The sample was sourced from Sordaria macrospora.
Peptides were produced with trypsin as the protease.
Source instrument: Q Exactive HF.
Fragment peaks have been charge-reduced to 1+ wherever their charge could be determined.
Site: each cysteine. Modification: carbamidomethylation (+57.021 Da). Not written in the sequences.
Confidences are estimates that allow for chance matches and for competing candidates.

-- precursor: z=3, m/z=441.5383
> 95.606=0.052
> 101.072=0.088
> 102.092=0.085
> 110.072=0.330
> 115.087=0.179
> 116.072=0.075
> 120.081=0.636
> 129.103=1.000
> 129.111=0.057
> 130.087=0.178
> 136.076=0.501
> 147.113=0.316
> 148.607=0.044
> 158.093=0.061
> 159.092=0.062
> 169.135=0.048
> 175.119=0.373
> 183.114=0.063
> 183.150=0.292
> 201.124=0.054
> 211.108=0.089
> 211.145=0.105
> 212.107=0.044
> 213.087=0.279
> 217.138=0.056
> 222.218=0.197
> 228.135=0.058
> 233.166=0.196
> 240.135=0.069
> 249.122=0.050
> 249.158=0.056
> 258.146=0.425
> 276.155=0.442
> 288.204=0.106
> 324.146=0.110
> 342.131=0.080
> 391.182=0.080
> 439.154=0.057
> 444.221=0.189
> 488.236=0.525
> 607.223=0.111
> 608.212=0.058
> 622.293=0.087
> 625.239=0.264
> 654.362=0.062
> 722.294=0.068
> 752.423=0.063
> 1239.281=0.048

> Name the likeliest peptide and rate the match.
WHEGDPLPDEK (confidence 99%)

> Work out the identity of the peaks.
immonium H 110.07
y1-H2O 129.10
y1-NH3 130.09
y1 147.11
immonium W 159.09
y2-H2O 258.15
y2 276.16
b2 324.15
internal PDE 342.13
y3 391.18
y4 488.24
b5-H2O 607.22
b5 625.24
b6 722.29

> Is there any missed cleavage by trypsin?
No site was missed.